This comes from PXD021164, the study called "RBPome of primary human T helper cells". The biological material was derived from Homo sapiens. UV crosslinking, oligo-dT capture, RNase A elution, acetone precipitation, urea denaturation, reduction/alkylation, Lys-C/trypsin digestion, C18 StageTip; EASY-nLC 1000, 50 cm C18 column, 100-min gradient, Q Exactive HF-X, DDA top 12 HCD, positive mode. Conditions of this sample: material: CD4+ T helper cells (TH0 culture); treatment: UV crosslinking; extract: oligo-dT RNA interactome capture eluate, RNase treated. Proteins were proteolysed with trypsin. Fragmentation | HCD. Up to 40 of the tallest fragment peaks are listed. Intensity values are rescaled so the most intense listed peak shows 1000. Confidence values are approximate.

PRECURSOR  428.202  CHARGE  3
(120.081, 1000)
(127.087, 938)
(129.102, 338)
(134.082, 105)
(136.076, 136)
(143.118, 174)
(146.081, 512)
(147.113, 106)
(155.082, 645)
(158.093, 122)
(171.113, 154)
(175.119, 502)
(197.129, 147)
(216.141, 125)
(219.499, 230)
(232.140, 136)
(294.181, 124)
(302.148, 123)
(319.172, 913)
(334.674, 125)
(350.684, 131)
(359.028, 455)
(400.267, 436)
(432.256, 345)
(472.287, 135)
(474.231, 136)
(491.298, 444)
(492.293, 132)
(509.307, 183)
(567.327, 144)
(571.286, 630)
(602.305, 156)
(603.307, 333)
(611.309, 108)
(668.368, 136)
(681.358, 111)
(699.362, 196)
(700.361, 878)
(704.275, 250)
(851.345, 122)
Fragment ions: {"Imm-F": 120.081, "y3": 319.172, "y1": 175.119, "y4": 432.256, "b6": 704.275, "y2": 232.140, "y3-NH3": 302.148, "b7": 851.345, "y1-NH3": 158.093}
Hits: {"KEEDSDFISGR": 0.99}
Chemical formula: C53H83N15O22
Calculated mass: 1281.5837 Da
Intensity explained: 29%
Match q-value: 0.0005
From protein: Msx2-interacting protein (SPEN, Q96T58)
Position in protein: 1549-1559
Protein's organism: Homo sapiens
Observed mass: 1281.584 Da
Order not shown by the fragments: K1-D6